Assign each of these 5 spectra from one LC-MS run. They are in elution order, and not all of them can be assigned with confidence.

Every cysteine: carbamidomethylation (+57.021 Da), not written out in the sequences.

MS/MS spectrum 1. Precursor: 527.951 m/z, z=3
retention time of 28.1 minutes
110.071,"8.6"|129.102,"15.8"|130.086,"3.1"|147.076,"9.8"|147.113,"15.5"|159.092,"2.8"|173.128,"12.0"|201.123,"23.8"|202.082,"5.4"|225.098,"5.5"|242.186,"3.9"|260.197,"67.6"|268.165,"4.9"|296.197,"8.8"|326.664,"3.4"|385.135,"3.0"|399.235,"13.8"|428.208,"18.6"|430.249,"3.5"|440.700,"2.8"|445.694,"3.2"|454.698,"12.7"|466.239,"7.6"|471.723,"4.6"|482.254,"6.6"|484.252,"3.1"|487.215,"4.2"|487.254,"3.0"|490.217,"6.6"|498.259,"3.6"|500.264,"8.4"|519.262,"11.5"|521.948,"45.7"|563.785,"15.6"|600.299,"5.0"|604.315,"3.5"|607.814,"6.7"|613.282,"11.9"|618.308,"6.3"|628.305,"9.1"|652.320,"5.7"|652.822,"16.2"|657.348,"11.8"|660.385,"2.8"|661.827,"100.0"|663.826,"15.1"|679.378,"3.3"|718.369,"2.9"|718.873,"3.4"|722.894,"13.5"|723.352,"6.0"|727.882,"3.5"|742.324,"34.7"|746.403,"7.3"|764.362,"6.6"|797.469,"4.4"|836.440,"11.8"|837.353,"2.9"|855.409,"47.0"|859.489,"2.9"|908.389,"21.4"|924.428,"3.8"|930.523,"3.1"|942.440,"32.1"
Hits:
1. HSQIWAIKNEDIK [confident, 99%]
Annotated peaks:
110.071,"8.6" [imm H]|129.102,"15.8" [y1-H2O]|130.086,"3.1" [y1-NH3]|147.076,"9.8" [unknown]|147.113,"15.5" [y1]|159.092,"2.8" [imm W]|173.128,"12.0" [unknown]|201.123,"23.8" [unknown]|202.082,"5.4" [unknown]|225.098,"5.5" [b2]|242.186,"3.9" [y2-H2O]|260.197,"67.6" [y2]|268.165,"4.9" [unknown]|296.197,"8.8" [unknown]|326.664,"3.4" [b5^2+]|385.135,"3.0" [unknown]|399.235,"13.8" [unknown]|428.208,"18.6" [unknown]|430.249,"3.5" [y7^2+]|440.700,"2.8" [unknown]|445.694,"3.2" [unknown]|454.698,"12.7" [unknown]|466.239,"7.6" [b4]|471.723,"4.6" [unknown]|482.254,"6.6" [unknown]|484.252,"3.1" [unknown]|487.215,"4.2" [int. KNED]|487.254,"3.0" [unknown]|490.217,"6.6" [unknown]|498.259,"3.6" [unknown]|500.264,"8.4" [unknown]|519.262,"11.5" [unknown]|521.948,"45.7" [p-H2O^3+]|563.785,"15.6" [unknown]|600.299,"5.0" [y5-H2O]|604.315,"3.5" [b10^2+]|607.814,"6.7" [unknown]|613.282,"11.9" [unknown]|618.308,"6.3" [y5]|628.305,"9.1" [unknown]|652.320,"5.7" [b5]|652.822,"16.2" [b11-H2O^2+]|657.348,"11.8" [unknown]|660.385,"2.8" [unknown]|661.827,"100.0" [b11^2+]|663.826,"15.1" [unknown]|679.378,"3.3" [y11^2+]|718.369,"2.9" [b12^2+]|718.873,"3.4" [b12^2+ isotope]|722.894,"13.5" [y12^2+]|723.352,"6.0" [b6]|727.882,"3.5" [unknown]|742.324,"34.7" [unknown]|746.403,"7.3" [y6]|764.362,"6.6" [unknown]|797.469,"4.4" [unknown]|836.440,"11.8" [b7]|837.353,"2.9" [unknown]|855.409,"47.0" [unknown]|859.489,"2.9" [y7]|908.389,"21.4" [unknown]|924.428,"3.8" [unknown]|930.523,"3.1" [y8]|942.440,"32.1" [unknown]

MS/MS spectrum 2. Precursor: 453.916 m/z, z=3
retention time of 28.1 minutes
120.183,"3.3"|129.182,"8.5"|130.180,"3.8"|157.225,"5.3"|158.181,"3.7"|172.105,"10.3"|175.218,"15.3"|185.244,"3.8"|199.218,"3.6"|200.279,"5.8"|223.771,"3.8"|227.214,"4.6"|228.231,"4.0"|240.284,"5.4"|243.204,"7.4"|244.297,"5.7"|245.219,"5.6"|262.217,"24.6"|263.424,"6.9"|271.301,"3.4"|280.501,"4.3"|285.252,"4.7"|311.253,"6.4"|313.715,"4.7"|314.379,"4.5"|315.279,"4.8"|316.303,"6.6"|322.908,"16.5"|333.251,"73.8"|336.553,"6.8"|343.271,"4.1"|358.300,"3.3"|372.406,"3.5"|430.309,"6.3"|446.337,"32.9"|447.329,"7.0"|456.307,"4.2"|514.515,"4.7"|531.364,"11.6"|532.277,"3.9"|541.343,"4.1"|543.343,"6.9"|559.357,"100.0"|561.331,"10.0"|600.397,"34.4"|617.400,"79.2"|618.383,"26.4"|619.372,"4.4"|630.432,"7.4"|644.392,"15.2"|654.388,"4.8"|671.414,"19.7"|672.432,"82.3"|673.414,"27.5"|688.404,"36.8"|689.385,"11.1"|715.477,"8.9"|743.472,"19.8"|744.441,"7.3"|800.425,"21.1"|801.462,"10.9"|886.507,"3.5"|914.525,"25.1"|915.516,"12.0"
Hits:
1. SRVSELAGNLASR [fairly confident, 90%]
Annotated peaks:
120.183,"3.3" [unknown]|129.182,"8.5" [unknown]|130.180,"3.8" [unknown]|157.225,"5.3" [unknown]|158.181,"3.7" [unknown]|172.105,"10.3" [b3^2+]|175.218,"15.3" [unknown]|185.244,"3.8" [unknown]|199.218,"3.6" [unknown]|200.279,"5.8" [unknown]|223.771,"3.8" [unknown]|227.214,"4.6" [unknown]|228.231,"4.0" [unknown]|240.284,"5.4" [unknown]|243.204,"7.4" [unknown]|244.297,"5.7" [unknown]|245.219,"5.6" [unknown]|262.217,"24.6" [unknown]|263.424,"6.9" [unknown]|271.301,"3.4" [unknown]|280.501,"4.3" [unknown]|285.252,"4.7" [unknown]|311.253,"6.4" [unknown]|313.715,"4.7" [unknown]|314.379,"4.5" [unknown]|315.279,"4.8" [unknown]|316.303,"6.6" [unknown]|322.908,"16.5" [unknown]|333.251,"73.8" [unknown]|336.553,"6.8" [unknown]|343.271,"4.1" [unknown]|358.300,"3.3" [unknown]|372.406,"3.5" [unknown]|430.309,"6.3" [unknown]|446.337,"32.9" [unknown]|447.329,"7.0" [unknown]|456.307,"4.2" [unknown]|514.515,"4.7" [unknown]|531.364,"11.6" [unknown]|532.277,"3.9" [unknown]|541.343,"4.1" [unknown]|543.343,"6.9" [unknown]|559.357,"100.0" [unknown]|561.331,"10.0" [unknown]|600.397,"34.4" [unknown]|617.400,"79.2" [unknown]|618.383,"26.4" [unknown]|619.372,"4.4" [unknown]|630.432,"7.4" [unknown]|644.392,"15.2" [unknown]|654.388,"4.8" [unknown]|671.414,"19.7" [unknown]|672.432,"82.3" [unknown]|673.414,"27.5" [unknown]|688.404,"36.8" [unknown]|689.385,"11.1" [unknown]|715.477,"8.9" [unknown]|743.472,"19.8" [unknown]|744.441,"7.3" [unknown]|800.425,"21.1" [b8]|801.462,"10.9" [y8]|886.507,"3.5" [unknown]|914.525,"25.1" [unknown]|915.516,"12.0" [unknown]

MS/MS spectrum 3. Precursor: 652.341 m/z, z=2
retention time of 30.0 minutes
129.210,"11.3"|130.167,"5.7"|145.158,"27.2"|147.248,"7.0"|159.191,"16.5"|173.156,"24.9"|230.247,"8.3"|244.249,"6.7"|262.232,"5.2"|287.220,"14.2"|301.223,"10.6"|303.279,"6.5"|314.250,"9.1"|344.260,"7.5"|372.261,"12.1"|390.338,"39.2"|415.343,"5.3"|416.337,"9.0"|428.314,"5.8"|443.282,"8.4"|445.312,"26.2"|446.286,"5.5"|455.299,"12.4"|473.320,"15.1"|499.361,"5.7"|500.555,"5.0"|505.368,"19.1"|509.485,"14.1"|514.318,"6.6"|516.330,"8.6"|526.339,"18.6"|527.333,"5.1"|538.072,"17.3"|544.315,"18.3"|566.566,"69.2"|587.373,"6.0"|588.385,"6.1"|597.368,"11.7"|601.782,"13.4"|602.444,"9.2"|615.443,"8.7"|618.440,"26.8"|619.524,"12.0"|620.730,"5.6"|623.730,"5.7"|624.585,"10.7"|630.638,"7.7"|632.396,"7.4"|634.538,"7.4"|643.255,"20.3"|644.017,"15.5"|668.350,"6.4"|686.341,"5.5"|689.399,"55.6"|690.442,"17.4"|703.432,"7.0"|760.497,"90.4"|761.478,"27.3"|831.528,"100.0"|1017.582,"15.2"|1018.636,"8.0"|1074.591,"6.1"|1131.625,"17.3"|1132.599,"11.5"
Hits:
1. TAGGWAAALDSRK [tentative, 60%]
Annotated peaks:
129.210,"11.3" [unknown]|130.167,"5.7" [unknown]|145.158,"27.2" [unknown]|147.248,"7.0" [unknown]|159.191,"16.5" [unknown]|173.156,"24.9" [unknown]|230.247,"8.3" [unknown]|244.249,"6.7" [unknown]|262.232,"5.2" [unknown]|287.220,"14.2" [unknown]|301.223,"10.6" [unknown]|303.279,"6.5" [unknown]|314.250,"9.1" [unknown]|344.260,"7.5" [unknown]|372.261,"12.1" [unknown]|390.338,"39.2" [unknown]|415.343,"5.3" [unknown]|416.337,"9.0" [unknown]|428.314,"5.8" [unknown]|443.282,"8.4" [unknown]|445.312,"26.2" [unknown]|446.286,"5.5" [unknown]|455.299,"12.4" [unknown]|473.320,"15.1" [unknown]|499.361,"5.7" [unknown]|500.555,"5.0" [unknown]|505.368,"19.1" [unknown]|509.485,"14.1" [unknown]|514.318,"6.6" [unknown]|516.330,"8.6" [unknown]|526.339,"18.6" [unknown]|527.333,"5.1" [unknown]|538.072,"17.3" [unknown]|544.315,"18.3" [unknown]|566.566,"69.2" [unknown]|587.373,"6.0" [unknown]|588.385,"6.1" [unknown]|597.368,"11.7" [unknown]|601.782,"13.4" [unknown]|602.444,"9.2" [unknown]|615.443,"8.7" [unknown]|618.440,"26.8" [unknown]|619.524,"12.0" [unknown]|620.730,"5.6" [unknown]|623.730,"5.7" [unknown]|624.585,"10.7" [unknown]|630.638,"7.7" [unknown]|632.396,"7.4" [unknown]|634.538,"7.4" [unknown]|643.255,"20.3" [unknown]|644.017,"15.5" [unknown]|668.350,"6.4" [unknown]|686.341,"5.5" [unknown]|689.399,"55.6" [y6]|690.442,"17.4" [unknown]|703.432,"7.0" [unknown]|760.497,"90.4" [unknown]|761.478,"27.3" [unknown]|831.528,"100.0" [unknown]|1017.582,"15.2" [unknown]|1018.636,"8.0" [unknown]|1074.591,"6.1" [unknown]|1131.625,"17.3" [unknown]|1132.599,"11.5" [unknown]

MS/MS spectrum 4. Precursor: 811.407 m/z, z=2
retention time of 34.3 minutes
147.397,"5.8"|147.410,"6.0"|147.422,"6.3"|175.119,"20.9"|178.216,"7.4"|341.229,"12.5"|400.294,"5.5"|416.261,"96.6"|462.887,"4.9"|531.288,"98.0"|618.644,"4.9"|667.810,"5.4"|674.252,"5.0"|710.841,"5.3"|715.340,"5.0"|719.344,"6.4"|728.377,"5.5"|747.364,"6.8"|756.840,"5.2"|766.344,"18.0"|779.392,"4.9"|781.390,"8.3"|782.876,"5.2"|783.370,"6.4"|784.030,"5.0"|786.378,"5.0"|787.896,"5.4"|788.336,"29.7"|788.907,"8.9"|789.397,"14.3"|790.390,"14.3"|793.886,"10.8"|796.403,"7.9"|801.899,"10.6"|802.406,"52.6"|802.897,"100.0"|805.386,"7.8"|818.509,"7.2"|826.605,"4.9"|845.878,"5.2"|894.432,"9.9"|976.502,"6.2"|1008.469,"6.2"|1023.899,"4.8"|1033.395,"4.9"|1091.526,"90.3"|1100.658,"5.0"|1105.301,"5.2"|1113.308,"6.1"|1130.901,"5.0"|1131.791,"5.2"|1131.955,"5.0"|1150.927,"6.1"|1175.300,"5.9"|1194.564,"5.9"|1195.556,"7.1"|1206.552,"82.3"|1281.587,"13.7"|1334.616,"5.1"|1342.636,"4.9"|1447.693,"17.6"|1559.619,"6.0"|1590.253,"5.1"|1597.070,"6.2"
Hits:
1. LARSWNFTDDQIR [confident, 99%]
Annotated peaks:
147.397,"5.8" [unknown]|147.410,"6.0" [unknown]|147.422,"6.3" [unknown]|175.119,"20.9" [y1]|178.216,"7.4" [unknown]|341.229,"12.5" [b3]|400.294,"5.5" [unknown]|416.261,"96.6" [y3]|462.887,"4.9" [unknown]|531.288,"98.0" [y4]|618.644,"4.9" [unknown]|667.810,"5.4" [b11^2+]|674.252,"5.0" [unknown]|710.841,"5.3" [y11-NH3^2+]|715.340,"5.0" [b12-H2O^2+]|719.344,"6.4" [y11^2+]|728.377,"5.5" [b6]|747.364,"6.8" [y6]|756.840,"5.2" [unknown]|766.344,"18.0" [unknown]|779.392,"4.9" [unknown]|781.390,"8.3" [unknown]|782.876,"5.2" [unknown]|783.370,"6.4" [unknown]|784.030,"5.0" [unknown]|786.378,"5.0" [unknown]|787.896,"5.4" [unknown]|788.336,"29.7" [unknown]|788.907,"8.9" [unknown]|789.397,"14.3" [unknown]|790.390,"14.3" [unknown]|793.886,"10.8" [unknown]|796.403,"7.9" [unknown]|801.899,"10.6" [unknown]|802.406,"52.6" [p-H2O^2+]|802.897,"100.0" [p-NH3^2+]|805.386,"7.8" [unknown]|818.509,"7.2" [unknown]|826.605,"4.9" [unknown]|845.878,"5.2" [unknown]|894.432,"9.9" [y7]|976.502,"6.2" [b8]|1008.469,"6.2" [y8]|1023.899,"4.8" [unknown]|1033.395,"4.9" [unknown]|1091.526,"90.3" [b9]|1100.658,"5.0" [unknown]|1105.301,"5.2" [unknown]|1113.308,"6.1" [unknown]|1130.901,"5.0" [unknown]|1131.791,"5.2" [unknown]|1131.955,"5.0" [unknown]|1150.927,"6.1" [unknown]|1175.300,"5.9" [unknown]|1194.564,"5.9" [y9]|1195.556,"7.1" [unknown]|1206.552,"82.3" [b10]|1281.587,"13.7" [y10]|1334.616,"5.1" [b11]|1342.636,"4.9" [unknown]|1447.693,"17.6" [b12]|1559.619,"6.0" [unknown]|1590.253,"5.1" [unknown]|1597.070,"6.2" [unknown]

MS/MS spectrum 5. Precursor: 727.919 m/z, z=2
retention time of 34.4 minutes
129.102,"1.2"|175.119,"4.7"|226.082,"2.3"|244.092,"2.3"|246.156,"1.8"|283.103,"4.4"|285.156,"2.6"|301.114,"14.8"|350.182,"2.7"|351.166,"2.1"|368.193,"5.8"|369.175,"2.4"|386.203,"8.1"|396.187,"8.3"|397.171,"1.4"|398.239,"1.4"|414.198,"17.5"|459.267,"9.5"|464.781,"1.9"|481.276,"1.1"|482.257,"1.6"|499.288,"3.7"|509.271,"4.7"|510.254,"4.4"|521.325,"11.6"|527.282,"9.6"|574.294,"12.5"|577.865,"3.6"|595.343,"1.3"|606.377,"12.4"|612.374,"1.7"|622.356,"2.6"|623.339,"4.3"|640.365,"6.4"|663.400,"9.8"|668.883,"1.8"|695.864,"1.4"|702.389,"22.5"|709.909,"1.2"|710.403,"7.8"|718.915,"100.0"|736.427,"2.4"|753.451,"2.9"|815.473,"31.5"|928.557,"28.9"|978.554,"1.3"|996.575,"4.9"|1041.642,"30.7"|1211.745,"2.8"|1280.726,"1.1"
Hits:
1. ENGIIILKDNVAR [confident, 99%]
Annotated peaks:
129.102,"1.2" [unknown]|175.119,"4.7" [y1]|226.082,"2.3" [b2-H2O]|244.092,"2.3" [b2]|246.156,"1.8" [y2]|283.103,"4.4" [b3-H2O]|285.156,"2.6" [int. NGI]|301.114,"14.8" [b3]|350.182,"2.7" [unknown]|351.166,"2.1" [unknown]|368.193,"5.8" [unknown]|369.175,"2.4" [unknown]|386.203,"8.1" [a4]|396.187,"8.3" [b4-H2O]|397.171,"1.4" [b4-NH3]|398.239,"1.4" [int. NGII]|414.198,"17.5" [b4]|459.267,"9.5" [y4]|464.781,"1.9" [y8^2+]|481.276,"1.1" [unknown]|482.257,"1.6" [unknown]|499.288,"3.7" [a5]|509.271,"4.7" [b5-H2O]|510.254,"4.4" [b5-NH3]|521.325,"11.6" [y9^2+]|527.282,"9.6" [b5]|574.294,"12.5" [y5]|577.865,"3.6" [y10^2+]|595.343,"1.3" [unknown]|606.377,"12.4" [y11^2+]|612.374,"1.7" [a6]|622.356,"2.6" [b6-H2O]|623.339,"4.3" [b6-NH3]|640.365,"6.4" [b6]|663.400,"9.8" [y12^2+]|668.883,"1.8" [unknown]|695.864,"1.4" [unknown]|702.389,"22.5" [y6]|709.909,"1.2" [unknown]|710.403,"7.8" [unknown]|718.915,"100.0" [p-H2O^2+]|736.427,"2.4" [b7-NH3]|753.451,"2.9" [b7]|815.473,"31.5" [y7]|928.557,"28.9" [y8]|978.554,"1.3" [b9-H2O]|996.575,"4.9" [b9]|1041.642,"30.7" [y9]|1211.745,"2.8" [y11]|1280.726,"1.1" [b12]

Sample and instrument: Conditions of this sample: run type: standard. Fragmentation was done with HCD. No biological sample was used; the peptides were synthesised.